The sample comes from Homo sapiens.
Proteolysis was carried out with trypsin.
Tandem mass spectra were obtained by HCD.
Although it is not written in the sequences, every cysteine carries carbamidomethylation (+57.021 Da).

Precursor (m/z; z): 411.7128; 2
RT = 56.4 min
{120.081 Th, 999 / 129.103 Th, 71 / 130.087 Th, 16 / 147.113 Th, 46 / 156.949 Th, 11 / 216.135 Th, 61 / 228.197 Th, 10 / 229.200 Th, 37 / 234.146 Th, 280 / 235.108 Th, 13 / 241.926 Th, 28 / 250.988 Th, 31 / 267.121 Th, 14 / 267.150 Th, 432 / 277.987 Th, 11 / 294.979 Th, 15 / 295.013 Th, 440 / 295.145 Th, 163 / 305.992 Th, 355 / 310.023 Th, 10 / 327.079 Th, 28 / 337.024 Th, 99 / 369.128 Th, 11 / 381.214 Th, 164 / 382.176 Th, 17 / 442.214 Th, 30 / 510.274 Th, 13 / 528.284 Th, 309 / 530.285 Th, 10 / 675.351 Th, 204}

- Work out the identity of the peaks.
  147.113  y1
234.146  y2
381.214  y3
528.284  y4
675.351  y5
295.145  b2
442.214  b3
129.103  y1-H2O
130.087  y1-NH3
216.135  y2-H2O
510.274  y4-H2O
267.150  a2
235.108  int(FS)
382.176  int(FFS)
120.081  imm. F

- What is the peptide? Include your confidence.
  FFFFSK
Assignment confidence: 99%

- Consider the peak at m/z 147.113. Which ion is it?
  The signal at m/z 147.113 corresponds to y1, namely the last residue (K), charge 1+.

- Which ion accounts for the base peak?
  That's imm. F at m/z 120.081, in other words the immonium ion of phenylalanine.

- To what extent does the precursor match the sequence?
  We calculate m/z 411.7129, so the error is -0.2 ppm.